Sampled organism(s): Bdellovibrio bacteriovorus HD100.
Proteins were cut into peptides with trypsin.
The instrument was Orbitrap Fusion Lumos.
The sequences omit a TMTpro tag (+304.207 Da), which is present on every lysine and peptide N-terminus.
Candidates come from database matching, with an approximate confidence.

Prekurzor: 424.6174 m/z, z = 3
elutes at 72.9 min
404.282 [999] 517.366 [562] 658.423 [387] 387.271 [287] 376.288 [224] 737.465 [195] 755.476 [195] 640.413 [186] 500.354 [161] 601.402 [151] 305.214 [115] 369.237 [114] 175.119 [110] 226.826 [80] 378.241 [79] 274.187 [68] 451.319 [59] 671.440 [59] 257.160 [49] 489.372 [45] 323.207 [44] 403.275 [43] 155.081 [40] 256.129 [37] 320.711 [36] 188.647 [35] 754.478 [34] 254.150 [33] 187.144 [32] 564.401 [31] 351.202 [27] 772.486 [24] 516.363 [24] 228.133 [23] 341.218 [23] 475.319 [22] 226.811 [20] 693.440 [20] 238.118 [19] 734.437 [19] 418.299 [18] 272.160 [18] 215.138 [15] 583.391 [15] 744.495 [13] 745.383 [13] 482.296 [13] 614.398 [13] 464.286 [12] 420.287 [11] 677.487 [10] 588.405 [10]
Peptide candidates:
1. VLPGTIIVR	0.99
Mods: only the fixed ones
Molecular formula: C53[13C]7H107N13[15N]2O14
Calculated monoisotopic mass: 1270.8297 Da
Precursor error: +0.5 ppm
Share of listed intensity explained: 89%
Source protein: Large ribosomal subunit protein bL27 (rpmA, Q6MGS4)
Protein positions: 31-39
Labelled peaks: [(155.081, "int. PG"), (175.119, "y1"), (187.144, "int. TI-CO"), (215.138, "int. TI"), (238.118, "int. PGT-H2O"), (254.150, "int. GTI-H2O"), (256.129, "int. PGT"), (257.160, "y2-NH3"), (272.160, "int. GTI"), (274.187, "y2"), (305.214, "tag ion"), (320.711, "y6-H2O(2+)"), (369.237, "y7-H2O(2+)"), (376.288, "a1"), (378.241, "y7(2+)"), (387.271, "y3"), (404.282, "b1"), (482.296, "int. PGTII"), (489.372, "a2"), (500.354, "y4"), (517.366, "b2"), (583.391, "y5-H2O"), (601.402, "y5"), (640.413, "y6-H2O"), (658.423, "y6"), (671.440, "b4"), (737.465, "y7-H2O"), (744.495, "a5"), (754.478, "b5-H2O"), (755.476, "y7"), (772.486, "b5")]